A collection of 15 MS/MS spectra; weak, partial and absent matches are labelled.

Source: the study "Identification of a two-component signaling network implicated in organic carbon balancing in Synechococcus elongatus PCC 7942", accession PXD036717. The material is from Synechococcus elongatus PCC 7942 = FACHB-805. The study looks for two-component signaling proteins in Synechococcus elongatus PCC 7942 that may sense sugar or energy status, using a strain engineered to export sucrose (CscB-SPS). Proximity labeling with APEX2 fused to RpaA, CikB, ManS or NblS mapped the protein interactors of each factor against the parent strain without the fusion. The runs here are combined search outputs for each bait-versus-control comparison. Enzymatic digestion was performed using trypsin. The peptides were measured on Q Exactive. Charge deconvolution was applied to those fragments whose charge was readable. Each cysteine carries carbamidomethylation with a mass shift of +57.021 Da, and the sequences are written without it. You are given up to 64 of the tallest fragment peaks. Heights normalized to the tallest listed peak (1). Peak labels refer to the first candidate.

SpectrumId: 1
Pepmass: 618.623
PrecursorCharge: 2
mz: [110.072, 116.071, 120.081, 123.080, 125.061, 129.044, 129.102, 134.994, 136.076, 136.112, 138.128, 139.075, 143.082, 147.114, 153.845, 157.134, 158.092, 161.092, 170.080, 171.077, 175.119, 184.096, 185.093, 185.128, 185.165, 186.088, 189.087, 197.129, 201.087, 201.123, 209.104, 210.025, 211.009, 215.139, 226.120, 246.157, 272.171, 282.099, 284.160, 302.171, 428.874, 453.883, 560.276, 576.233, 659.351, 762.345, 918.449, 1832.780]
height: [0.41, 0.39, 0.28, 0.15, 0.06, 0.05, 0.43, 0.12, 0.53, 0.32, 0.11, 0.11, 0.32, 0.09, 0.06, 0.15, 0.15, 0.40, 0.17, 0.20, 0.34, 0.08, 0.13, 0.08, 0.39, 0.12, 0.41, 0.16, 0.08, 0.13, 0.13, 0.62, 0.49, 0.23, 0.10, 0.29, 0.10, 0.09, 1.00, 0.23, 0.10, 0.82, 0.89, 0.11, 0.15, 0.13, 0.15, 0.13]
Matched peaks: none
Top candidate: unidentified

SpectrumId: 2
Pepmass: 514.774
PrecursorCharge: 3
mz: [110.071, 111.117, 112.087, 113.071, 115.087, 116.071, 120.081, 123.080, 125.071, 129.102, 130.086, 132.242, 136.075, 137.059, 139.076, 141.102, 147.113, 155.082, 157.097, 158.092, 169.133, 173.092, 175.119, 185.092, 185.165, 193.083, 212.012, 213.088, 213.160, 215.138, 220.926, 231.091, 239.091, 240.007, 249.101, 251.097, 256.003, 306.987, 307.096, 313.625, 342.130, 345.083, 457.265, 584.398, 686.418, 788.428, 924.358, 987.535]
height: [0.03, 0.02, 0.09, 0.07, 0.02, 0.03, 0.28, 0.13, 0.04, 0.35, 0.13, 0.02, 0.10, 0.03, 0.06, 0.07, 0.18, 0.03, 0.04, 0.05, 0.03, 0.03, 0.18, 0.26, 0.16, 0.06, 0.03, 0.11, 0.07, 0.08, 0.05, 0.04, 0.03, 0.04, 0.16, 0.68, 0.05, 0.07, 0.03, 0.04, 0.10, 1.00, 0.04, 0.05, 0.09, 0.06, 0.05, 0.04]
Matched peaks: none
Top candidate: no confident match

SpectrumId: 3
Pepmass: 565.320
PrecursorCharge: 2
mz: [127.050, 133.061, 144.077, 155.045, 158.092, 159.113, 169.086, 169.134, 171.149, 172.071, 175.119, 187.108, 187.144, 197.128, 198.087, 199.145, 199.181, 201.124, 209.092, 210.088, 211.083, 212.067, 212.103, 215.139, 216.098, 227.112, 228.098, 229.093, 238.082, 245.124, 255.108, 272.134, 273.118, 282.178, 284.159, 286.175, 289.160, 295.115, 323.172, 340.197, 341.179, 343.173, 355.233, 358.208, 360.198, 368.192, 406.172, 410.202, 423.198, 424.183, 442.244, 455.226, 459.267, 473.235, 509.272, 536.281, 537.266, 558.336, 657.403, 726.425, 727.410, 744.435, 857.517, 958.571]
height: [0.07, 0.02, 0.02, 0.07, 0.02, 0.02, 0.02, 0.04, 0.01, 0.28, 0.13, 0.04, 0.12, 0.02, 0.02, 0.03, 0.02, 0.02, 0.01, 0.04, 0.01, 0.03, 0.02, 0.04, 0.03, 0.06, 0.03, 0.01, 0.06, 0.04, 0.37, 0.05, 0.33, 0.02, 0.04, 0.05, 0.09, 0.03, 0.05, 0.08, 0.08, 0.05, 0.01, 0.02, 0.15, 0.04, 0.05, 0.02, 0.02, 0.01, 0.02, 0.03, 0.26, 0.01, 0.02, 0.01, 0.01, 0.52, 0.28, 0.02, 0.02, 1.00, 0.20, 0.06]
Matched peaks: 175.12 -> y1+, 744.44 -> y7+, 857.52 -> y8+, 216.10 -> b2+, 273.12 -> b3+, 158.09 -> y1-NH3+, 727.41 -> y7-NH3+, 198.09 -> b2-H2O+, 255.11 -> b3-H2O+, 368.19 -> b4-H2O+, 245.12 -> a3+, 201.12 -> int LS
Top candidate: SQGINILSAAR (prob. 60%); alternatively something unlisted (prob. 40%)

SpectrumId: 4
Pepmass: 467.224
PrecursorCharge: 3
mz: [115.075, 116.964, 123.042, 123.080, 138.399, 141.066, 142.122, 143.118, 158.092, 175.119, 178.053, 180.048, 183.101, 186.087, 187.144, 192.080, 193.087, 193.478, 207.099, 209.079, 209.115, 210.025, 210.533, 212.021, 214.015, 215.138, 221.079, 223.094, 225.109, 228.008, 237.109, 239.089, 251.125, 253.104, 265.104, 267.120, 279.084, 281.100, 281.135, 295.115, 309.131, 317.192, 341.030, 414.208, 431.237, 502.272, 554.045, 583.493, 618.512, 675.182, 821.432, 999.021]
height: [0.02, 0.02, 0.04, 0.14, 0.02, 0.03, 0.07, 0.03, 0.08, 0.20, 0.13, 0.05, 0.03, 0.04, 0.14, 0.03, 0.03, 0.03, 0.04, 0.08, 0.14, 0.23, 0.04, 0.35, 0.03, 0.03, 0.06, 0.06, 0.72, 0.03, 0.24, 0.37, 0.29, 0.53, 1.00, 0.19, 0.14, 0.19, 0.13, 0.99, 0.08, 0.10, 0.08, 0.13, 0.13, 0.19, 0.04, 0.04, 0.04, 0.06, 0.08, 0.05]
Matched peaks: none
Top candidate: no peptide assigned

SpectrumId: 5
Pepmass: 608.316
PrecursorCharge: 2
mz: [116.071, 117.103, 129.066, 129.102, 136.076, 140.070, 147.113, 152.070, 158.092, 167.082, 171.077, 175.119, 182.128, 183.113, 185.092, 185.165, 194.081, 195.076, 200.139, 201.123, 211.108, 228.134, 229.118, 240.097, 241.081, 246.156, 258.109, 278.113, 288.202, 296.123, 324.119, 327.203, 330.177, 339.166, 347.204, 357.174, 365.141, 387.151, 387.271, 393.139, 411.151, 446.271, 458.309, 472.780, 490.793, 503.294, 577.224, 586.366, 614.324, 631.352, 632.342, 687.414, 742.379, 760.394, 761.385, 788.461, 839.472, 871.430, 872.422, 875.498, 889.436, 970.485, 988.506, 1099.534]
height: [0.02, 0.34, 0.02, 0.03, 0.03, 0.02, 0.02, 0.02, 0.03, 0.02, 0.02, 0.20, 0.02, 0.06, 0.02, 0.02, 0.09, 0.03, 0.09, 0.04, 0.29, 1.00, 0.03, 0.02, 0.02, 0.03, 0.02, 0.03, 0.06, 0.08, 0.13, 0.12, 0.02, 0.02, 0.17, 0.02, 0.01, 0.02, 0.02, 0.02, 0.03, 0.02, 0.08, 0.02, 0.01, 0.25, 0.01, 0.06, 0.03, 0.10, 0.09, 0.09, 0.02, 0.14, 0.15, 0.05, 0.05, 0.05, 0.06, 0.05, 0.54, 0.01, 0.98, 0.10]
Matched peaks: none
Top candidate: no confident match

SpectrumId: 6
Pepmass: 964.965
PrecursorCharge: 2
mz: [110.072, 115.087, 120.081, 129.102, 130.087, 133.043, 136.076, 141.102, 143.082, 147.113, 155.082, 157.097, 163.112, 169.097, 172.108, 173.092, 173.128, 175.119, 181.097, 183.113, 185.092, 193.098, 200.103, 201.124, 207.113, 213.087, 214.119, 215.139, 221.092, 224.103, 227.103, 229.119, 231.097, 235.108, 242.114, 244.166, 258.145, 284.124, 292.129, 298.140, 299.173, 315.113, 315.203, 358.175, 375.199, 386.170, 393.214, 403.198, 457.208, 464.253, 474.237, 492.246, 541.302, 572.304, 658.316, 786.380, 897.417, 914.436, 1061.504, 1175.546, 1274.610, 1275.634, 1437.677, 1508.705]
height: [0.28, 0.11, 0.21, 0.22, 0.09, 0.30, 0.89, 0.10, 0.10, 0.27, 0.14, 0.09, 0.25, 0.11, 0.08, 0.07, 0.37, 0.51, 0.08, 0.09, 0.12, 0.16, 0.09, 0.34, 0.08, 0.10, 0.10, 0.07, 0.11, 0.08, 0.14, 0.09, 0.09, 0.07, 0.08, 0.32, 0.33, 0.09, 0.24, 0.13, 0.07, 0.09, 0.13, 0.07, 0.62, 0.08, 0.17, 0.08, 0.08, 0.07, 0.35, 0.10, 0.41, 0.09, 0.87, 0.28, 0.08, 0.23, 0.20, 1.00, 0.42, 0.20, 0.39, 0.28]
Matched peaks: 175.12 -> y1+, 474.24 -> y4+, 658.32 -> b6+, 786.38 -> b8+, 457.21 -> y4-NH3+, 1437.68 -> b14-H2O+, 120.08 -> imm. F
Top candidate: GWVSLDAGFGPPDRPSDR (prob. 25%); alternatively something unlisted (prob. 75%)

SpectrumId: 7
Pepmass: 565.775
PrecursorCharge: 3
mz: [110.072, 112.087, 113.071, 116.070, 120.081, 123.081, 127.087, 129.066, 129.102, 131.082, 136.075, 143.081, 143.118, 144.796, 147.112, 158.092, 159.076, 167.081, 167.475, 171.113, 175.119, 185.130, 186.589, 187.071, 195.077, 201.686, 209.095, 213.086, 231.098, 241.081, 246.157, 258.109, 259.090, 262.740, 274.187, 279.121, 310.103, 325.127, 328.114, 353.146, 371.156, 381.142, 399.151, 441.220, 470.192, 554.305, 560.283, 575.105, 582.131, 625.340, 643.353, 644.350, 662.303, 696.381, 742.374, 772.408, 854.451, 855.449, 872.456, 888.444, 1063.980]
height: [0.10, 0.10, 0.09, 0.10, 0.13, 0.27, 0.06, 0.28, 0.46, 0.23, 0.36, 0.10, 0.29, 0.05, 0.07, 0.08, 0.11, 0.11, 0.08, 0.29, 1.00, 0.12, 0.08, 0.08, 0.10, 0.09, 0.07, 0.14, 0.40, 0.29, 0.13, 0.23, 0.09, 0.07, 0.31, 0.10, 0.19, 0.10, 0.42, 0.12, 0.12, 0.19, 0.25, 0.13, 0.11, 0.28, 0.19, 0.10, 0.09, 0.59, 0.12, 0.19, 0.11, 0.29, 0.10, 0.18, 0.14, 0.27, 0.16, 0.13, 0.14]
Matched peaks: none
Top candidate: unassigned

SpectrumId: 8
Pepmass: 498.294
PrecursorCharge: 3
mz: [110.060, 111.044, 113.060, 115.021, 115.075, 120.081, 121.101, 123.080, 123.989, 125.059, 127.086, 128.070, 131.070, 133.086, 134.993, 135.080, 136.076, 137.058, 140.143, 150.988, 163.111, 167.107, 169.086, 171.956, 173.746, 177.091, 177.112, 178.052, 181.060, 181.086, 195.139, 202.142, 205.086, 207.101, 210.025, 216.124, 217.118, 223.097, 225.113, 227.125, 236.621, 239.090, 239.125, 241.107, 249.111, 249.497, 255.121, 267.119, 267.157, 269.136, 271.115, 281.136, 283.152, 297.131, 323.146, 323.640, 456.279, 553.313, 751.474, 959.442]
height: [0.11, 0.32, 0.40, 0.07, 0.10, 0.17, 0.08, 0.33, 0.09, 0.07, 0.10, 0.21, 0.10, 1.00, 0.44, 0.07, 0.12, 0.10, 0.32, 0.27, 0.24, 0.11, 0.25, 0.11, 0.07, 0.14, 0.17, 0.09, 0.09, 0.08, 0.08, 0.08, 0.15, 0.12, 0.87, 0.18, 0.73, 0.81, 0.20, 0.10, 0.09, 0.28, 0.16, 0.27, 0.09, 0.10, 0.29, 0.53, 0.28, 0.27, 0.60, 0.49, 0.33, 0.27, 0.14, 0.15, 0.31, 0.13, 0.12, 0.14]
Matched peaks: none
Top candidate: no confident match

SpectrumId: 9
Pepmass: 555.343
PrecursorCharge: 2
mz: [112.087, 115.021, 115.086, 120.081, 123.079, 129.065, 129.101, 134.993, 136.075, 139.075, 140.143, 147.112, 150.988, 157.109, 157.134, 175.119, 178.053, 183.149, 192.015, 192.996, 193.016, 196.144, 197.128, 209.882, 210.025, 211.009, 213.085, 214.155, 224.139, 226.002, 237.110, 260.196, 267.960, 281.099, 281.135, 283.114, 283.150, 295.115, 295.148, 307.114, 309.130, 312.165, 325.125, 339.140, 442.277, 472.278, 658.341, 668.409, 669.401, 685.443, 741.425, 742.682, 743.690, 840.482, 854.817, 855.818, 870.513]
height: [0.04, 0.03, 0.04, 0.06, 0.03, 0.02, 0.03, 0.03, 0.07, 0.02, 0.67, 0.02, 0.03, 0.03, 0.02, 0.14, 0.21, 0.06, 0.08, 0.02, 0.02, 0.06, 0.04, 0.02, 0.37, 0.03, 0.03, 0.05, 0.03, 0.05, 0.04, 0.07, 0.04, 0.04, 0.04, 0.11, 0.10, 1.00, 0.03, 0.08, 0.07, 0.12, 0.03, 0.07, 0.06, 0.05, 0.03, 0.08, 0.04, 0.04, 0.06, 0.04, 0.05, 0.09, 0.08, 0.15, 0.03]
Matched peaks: 175.12 -> y1+, 442.28 -> y4+, 741.43 -> y7+, 668.41 -> b6+, 157.11 -> y1-H2O+, 312.17 -> y3-NH3+, 112.09 -> imm. R-NH3
Top candidate: RLVGLELPGR (prob. 75%); alternatively something unlisted (prob. 25%)

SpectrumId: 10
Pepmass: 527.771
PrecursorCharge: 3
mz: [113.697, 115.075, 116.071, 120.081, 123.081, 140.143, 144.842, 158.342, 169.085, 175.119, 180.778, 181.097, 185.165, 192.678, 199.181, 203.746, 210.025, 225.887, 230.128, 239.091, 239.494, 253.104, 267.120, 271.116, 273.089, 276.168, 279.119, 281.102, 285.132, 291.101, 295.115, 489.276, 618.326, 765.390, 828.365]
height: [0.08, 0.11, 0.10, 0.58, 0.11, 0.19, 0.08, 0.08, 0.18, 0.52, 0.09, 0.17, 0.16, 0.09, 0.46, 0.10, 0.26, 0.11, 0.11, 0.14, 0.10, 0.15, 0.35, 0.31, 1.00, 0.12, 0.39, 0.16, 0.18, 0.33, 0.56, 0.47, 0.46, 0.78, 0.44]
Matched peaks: none
Top candidate: no reliable match

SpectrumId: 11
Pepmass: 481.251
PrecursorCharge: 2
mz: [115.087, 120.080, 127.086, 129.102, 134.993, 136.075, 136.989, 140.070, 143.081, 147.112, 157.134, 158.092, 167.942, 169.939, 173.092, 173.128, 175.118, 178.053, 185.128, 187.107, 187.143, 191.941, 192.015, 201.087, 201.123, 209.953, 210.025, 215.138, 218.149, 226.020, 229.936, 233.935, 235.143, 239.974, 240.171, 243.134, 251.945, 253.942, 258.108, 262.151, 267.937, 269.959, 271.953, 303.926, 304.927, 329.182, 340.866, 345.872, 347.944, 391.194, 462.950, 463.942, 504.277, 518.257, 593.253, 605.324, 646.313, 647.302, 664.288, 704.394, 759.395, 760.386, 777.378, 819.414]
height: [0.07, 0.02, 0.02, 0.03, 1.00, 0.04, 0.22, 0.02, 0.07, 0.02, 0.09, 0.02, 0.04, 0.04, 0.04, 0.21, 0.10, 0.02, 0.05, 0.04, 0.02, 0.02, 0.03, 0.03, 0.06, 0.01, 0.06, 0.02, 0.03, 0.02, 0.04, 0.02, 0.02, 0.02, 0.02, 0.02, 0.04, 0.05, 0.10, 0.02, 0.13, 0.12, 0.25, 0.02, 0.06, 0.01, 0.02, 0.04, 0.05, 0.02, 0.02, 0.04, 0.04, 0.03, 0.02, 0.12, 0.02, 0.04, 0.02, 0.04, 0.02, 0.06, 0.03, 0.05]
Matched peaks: 175.12 -> y1+, 262.15 -> y2+, 593.25 -> y5+, 664.29 -> y6+, 777.38 -> y7+, 185.13 -> b2+, 158.09 -> y1-NH3+, 157.13 -> a2+
Top candidate: ALLASEDSR (prob. 70%); alternatively something unlisted (prob. 30%)

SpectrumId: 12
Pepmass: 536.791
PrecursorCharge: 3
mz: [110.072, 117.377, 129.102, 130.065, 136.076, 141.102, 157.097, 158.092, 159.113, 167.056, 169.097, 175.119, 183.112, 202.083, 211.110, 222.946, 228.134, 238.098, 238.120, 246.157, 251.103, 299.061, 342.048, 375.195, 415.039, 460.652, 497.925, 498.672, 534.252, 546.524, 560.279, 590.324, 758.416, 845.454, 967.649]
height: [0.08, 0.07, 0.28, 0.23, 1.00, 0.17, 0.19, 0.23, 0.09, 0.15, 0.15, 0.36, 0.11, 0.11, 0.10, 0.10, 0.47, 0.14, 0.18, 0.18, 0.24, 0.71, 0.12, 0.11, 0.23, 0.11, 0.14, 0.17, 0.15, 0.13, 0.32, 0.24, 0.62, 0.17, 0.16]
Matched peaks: none
Top candidate: not identified

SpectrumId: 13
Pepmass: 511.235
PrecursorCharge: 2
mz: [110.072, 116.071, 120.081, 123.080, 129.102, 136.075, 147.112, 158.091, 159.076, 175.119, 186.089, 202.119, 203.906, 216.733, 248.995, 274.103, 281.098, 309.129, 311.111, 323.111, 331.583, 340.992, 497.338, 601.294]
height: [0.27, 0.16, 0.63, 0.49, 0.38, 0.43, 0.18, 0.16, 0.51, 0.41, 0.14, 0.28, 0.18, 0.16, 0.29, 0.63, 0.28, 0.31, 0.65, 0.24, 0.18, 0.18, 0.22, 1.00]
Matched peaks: 175.12 -> y1+, 601.29 -> y5+, 159.08 -> b2+, 274.10 -> b3+, 158.09 -> y1-NH3+, 120.08 -> imm. F
Top candidate: TGDFPEAER (prob. 60%); alternatively something unlisted (prob. 40%)

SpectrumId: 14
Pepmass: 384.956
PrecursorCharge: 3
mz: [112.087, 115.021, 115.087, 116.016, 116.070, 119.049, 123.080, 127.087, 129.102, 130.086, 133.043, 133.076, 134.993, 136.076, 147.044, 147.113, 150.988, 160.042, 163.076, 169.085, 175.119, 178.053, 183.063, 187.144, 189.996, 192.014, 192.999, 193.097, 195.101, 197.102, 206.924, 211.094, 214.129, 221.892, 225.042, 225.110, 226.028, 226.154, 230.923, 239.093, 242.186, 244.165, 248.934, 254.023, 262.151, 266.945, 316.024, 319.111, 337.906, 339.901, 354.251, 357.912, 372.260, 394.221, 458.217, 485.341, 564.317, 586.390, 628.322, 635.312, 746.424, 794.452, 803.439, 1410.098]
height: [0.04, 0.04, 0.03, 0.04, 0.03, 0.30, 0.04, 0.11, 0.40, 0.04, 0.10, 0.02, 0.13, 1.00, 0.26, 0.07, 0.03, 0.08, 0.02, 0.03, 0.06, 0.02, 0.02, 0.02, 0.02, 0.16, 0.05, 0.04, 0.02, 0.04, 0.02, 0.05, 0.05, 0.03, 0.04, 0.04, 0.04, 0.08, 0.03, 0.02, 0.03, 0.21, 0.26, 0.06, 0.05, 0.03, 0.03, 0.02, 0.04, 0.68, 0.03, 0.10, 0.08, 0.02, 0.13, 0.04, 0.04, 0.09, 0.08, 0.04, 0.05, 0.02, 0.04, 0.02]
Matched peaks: none
Top candidate: no peptide assigned

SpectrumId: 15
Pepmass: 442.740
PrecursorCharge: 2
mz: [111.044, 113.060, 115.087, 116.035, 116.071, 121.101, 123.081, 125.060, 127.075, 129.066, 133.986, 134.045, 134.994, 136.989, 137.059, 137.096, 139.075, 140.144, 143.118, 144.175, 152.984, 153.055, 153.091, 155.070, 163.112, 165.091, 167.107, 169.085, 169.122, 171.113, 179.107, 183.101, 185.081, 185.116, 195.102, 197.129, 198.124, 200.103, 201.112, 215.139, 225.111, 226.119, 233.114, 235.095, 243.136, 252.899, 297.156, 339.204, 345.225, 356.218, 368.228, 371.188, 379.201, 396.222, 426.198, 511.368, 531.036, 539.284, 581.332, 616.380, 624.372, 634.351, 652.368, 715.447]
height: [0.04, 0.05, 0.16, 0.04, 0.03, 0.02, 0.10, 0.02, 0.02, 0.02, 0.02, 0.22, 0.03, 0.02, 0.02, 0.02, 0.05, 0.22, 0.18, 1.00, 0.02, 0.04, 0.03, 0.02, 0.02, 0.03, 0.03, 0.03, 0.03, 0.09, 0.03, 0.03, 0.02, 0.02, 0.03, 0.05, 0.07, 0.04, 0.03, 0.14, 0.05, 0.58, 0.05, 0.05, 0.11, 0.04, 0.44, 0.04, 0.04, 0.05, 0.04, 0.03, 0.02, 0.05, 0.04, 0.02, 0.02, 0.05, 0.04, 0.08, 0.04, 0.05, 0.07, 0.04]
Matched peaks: 134.05 -> y1+, 233.11 -> y2+, 243.14 -> b2+, 356.22 -> b3+, 581.33 -> b5+, 652.37 -> b6+, 116.04 -> y1-H2O+, 634.35 -> b6-H2O+, 215.14 -> a2+, 624.37 -> a6+
Top candidate: ELLPQAVD (prob. 60%); alternatively something unlisted (prob. 40%)